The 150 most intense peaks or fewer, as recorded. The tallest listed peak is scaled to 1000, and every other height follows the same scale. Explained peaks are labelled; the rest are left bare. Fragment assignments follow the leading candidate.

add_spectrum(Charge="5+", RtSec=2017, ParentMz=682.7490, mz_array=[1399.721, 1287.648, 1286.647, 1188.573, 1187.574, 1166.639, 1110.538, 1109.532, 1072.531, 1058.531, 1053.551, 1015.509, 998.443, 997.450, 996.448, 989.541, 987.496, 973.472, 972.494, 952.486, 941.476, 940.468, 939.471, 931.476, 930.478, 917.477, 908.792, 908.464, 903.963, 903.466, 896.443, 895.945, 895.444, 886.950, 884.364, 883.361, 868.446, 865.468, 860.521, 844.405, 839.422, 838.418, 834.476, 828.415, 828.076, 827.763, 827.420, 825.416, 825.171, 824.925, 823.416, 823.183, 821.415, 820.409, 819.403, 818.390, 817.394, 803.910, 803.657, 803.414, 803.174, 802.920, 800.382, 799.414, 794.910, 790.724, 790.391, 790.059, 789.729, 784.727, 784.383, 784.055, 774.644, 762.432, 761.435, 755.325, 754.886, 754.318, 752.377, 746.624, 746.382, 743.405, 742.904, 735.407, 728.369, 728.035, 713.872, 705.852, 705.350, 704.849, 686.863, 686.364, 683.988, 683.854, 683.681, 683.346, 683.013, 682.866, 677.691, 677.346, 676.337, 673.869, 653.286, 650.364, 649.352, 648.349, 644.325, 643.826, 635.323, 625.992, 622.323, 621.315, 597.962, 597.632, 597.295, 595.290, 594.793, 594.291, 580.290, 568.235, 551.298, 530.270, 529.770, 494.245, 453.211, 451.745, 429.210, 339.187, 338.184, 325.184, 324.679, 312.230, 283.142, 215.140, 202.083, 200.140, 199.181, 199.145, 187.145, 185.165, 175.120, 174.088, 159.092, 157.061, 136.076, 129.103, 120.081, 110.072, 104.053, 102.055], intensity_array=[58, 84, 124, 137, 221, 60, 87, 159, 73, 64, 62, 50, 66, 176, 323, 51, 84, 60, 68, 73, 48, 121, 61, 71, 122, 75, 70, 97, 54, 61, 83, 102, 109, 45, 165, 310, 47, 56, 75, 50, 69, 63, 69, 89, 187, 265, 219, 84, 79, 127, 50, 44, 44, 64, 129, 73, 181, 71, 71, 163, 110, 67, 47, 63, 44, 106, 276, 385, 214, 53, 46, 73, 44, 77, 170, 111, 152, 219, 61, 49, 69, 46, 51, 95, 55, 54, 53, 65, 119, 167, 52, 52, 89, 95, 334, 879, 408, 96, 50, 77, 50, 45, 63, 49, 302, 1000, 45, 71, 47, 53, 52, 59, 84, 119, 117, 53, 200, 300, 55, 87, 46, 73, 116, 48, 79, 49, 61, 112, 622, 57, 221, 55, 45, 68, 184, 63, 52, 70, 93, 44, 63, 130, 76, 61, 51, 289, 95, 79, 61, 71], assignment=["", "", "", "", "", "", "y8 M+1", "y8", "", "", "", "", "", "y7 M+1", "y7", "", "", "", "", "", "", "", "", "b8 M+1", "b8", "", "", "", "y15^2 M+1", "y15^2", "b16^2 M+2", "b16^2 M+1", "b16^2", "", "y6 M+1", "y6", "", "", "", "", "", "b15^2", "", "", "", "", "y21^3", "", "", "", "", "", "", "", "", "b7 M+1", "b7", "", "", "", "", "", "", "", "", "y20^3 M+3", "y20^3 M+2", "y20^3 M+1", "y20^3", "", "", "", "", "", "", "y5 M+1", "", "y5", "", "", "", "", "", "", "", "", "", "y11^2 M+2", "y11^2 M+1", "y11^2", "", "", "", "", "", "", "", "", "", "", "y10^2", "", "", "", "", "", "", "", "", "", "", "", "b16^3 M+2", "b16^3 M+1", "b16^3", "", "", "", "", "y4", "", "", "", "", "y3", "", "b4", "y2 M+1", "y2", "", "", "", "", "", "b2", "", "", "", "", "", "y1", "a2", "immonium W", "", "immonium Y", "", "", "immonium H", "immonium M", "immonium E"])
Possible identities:
  NSNLMKEILGEHTHANIVGNKLIEWDDYR, probability 99%
Mass error: +5.9 ppm | Bond coverage: 18 of 28 | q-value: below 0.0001 | Protein: Glutamine synthetase, type I (glnA, Q725N2) | Position in protein: 404-432 | Protein's organism: Nitratidesulfovibrio vulgaris
Likely also present: TLEGRDFPAAEVIPFASAR (3+), giving 215.140 b2, 551.298 y5, 648.349 y6, 761.435 y7, 819.403 b7, 987.496 b9, 989.541 y9, 1058.531 b10, 1187.574 b11, 1286.647 b12, 1399.721 b13

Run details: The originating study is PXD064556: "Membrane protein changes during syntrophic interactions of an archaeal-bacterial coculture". The study's record names Nitratidesulfovibrio vulgaris str. Hildenborough and Methanococcus maripaludis S2. Sample details: material: whole cells; medium: CCMA medium, anaerobic, 37 °C; time: stationary phase. Enzyme used for proteolysis: trypsin. Recorded with HCD fragmentation (instrument: Orbitrap Exploris 480).